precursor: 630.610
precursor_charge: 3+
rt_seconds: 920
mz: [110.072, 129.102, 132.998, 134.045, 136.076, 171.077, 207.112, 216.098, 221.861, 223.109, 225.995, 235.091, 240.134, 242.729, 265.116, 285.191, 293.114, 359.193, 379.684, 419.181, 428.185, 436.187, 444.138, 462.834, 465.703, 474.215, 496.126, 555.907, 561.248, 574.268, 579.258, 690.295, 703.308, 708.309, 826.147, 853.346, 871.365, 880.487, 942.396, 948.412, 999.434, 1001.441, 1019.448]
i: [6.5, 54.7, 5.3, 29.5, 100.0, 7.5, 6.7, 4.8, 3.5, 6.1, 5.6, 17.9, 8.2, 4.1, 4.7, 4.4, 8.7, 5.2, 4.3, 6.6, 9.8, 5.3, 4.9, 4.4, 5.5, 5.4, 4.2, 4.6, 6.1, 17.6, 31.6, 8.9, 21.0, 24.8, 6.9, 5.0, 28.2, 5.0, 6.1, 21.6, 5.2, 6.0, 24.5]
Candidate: KGVC(+57.02)EETSGAYEKTDTD
Chance of being right: 0.99
Chemical formula: C76H120N20O34S; Calculated monoisotopic mass: 1888.7997 Da; Bond coverage: 10 of 16; Taxon: Homo sapiens; Measured neutral mass: 1888.808 Da; Order taken from the database: K1-V3, C4-E5, T7-S8, K13-D15
Assigned peaks: 134.045 y1, 235.091 y2, 579.258 y5, 708.309 y6, 871.365 y7, 436.187 y7++, 942.396 y8, 999.434 y9, 285.191 b3, 574.268 b5, 703.308 b6, 948.412 b9, 1019.448 b10, 561.248 y5-H2O, 690.295 y6-H2O, 853.346 y7-H2O, 465.703 b9-H2O++, 1001.441 b10-H2O, 216.098 internal SGA, 265.116 internal YE-CO, 293.114 internal YE, 359.193 internal EKT, 474.215 internal EKTD, 136.076 Imm-Y

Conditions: organism=Homo sapiens. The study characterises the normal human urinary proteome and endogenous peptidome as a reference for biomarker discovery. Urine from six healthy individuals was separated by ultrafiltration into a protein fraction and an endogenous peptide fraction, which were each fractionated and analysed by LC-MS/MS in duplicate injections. Experimental condition: material: urine; clinical group: healthy; extract: protein fraction (ultrafiltration retentate, digested); fraction: fraction 7-9; method: LC-MS/MS, Q Exactive. The method of fragmentation was HCD.